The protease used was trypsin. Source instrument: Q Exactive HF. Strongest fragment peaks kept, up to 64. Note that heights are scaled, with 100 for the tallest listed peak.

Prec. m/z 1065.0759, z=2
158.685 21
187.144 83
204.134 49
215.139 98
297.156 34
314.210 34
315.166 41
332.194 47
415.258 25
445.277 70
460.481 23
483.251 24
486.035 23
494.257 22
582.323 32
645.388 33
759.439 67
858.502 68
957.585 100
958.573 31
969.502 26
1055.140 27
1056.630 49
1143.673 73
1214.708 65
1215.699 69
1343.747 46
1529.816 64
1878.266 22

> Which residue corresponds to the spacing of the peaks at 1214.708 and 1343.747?
The spacing of 129.039 matches glutamate (E), whose residue mass is 129.043.

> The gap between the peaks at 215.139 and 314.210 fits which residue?
The separation is 99.071, consistent with valine (V) at residue mass 99.068.

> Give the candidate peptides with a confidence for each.
- TIVTNAGEEASVVVNTVLQGK (near certain, 99%)

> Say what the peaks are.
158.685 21 unknown
187.144 83 a2
204.134 49 y2
215.139 98 b2
297.156 34 unknown
314.210 34 b3
315.166 41 y3-NH3
332.194 47 y3
415.258 25 b4
445.277 70 y4
460.481 23 unknown
483.251 24 unknown
486.035 23 unknown
494.257 22 unknown
582.323 32 b6-H2O
645.388 33 y6
759.439 67 y7
858.502 68 y8
957.585 100 y9
958.573 31 unknown
969.502 26 unknown
1055.140 27 unknown
1056.630 49 y10
1143.673 73 y11
1214.708 65 y12
1215.699 69 unknown
1343.747 46 y13
1529.816 64 y15
1878.266 22 unknown

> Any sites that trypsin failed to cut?
No.

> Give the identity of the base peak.
That's y9 at m/z 957.585, in other words the last 9 residues (VVNTVLQGK), charge 1+.